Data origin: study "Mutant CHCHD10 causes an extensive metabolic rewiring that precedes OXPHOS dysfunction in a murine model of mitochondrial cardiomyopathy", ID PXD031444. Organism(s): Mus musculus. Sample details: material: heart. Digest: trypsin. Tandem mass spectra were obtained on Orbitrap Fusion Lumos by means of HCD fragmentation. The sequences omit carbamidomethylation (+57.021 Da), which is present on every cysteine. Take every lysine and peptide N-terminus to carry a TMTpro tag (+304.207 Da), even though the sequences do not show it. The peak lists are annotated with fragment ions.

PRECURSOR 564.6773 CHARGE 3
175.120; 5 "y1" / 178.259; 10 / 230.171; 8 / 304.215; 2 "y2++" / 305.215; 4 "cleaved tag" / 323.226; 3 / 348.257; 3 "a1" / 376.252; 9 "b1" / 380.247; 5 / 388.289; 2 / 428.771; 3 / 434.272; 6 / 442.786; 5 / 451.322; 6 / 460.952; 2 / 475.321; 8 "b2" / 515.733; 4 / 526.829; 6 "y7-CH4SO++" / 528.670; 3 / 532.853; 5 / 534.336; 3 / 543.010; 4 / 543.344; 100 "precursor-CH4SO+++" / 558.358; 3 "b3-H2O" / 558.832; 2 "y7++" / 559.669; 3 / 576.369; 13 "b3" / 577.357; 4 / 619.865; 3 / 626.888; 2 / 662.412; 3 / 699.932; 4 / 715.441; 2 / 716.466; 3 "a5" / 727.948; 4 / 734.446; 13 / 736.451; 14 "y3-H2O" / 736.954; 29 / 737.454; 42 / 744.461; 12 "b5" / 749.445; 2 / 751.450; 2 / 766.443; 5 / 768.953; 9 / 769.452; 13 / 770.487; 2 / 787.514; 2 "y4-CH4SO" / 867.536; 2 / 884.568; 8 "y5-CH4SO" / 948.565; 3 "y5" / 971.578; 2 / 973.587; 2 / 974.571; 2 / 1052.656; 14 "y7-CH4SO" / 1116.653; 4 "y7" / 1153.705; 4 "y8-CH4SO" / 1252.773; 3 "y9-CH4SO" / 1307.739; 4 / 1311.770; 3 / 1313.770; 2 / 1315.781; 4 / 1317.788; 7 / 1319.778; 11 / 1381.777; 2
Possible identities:
1) AVTPAPPM[Oxidation]KR (confidence 0.90)
Bond coverage: 6 of 9
From protein: NADH dehydrogenase [ubiquinone] 1 alpha subcomplex subunit 7 (Ndufa7, Q9Z1P6)
Protein positions: 94-103
Species: Mus musculus
Precursor neutral mass: 1691.010 Da
Order not fixed by the main ion series: P4-A5, P6-M8